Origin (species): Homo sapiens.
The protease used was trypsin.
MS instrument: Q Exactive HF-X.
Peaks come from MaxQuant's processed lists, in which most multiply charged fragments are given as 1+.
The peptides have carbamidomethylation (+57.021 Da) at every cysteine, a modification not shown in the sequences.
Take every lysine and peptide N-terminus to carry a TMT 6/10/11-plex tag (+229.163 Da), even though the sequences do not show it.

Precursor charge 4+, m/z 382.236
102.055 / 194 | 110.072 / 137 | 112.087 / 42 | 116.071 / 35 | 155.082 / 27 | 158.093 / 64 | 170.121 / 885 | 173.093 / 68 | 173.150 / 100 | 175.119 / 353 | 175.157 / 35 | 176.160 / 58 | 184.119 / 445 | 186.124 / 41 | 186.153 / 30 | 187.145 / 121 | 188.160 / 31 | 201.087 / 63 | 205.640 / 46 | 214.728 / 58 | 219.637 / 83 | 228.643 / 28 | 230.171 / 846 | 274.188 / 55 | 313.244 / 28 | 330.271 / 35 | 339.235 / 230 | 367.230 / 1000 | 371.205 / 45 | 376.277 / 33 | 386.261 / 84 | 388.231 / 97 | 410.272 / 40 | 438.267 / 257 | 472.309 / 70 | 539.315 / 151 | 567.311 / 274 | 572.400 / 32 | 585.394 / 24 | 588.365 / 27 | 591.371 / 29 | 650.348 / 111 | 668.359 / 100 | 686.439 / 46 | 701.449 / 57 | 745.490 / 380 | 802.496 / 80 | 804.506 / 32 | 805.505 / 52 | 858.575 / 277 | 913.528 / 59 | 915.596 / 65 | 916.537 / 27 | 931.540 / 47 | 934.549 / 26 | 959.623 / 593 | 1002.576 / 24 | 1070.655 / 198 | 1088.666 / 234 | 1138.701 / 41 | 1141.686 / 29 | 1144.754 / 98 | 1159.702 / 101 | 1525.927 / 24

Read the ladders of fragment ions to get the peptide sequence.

Converting the precursor at m/z 382.236 (4+) to neutral mass gives 1524.915 Da.

From the C-terminus, the y series, with water plus one proton (19.018) as its origin:
y1 175.119: +156.101 = R
y2 274.188: +99.069 = V
y3 388.231: +114.043 = N
y4 745.490: +357.259 = K(+229.16)
y5 858.575: +113.085 = L/I
y6 959.623: +101.048 = T
y7 1088.666: +129.043 = E
y8 1159.702: +71.036 = A
Gap from the last y ion to MH+: 366.22 = H with the terminal +229.16

Stepping through the b ions from the N-terminus, beginning from a proton (1.007):
b1 367.230: +366.223 = H with the terminal +229.16
b2 438.267: +71.037 = A
b3 567.311: +129.044 = E
b4 668.359: +101.048 = T
b6 1138.701: +470.342 = maybe K(+229.16) + L/I; order not shown
Between the last b ion and the whole peptide (MH+ - H2O): 369.21 = a gap, not read here

HAETIKNVR, calculated mass 1524.914 Da, is the peptide that was matched. Telling L from I takes more than these masses.

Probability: 0.99
Annotated peaks: 102.055: imm(E) | 110.072: imm(H) | 112.087: imm(R-NH3) | 158.093: y_1-NH3 | 173.093: int(AE-CO) | 175.119: y_1 | 184.119: b_1²⁺ | 201.087: int(AE) | 219.637: b_2²⁺ | 230.171: intact tag | 274.188: y_2 | 339.235: a_1 | 367.230: b_1 | 371.205: y_3-NH3 | 388.231: y_3 | 410.272: a_2 | 438.267: b_2 | 472.309: int(KN) | 539.315: a_3 | 567.311: b_3 | 572.400: int(TIK) | 585.394: int(IKN) | 650.348: b_4-H2O | 668.359: b_4 | 686.439: int(TIKN) | 745.490: y_4 | 858.575: y_5 | 959.623: y_6 | 1070.655: y_7-H2O | 1088.666: y_7 | 1138.701: b_6 | 1141.686: y_8-H2O | 1159.702: y_8 | 1525.927: parent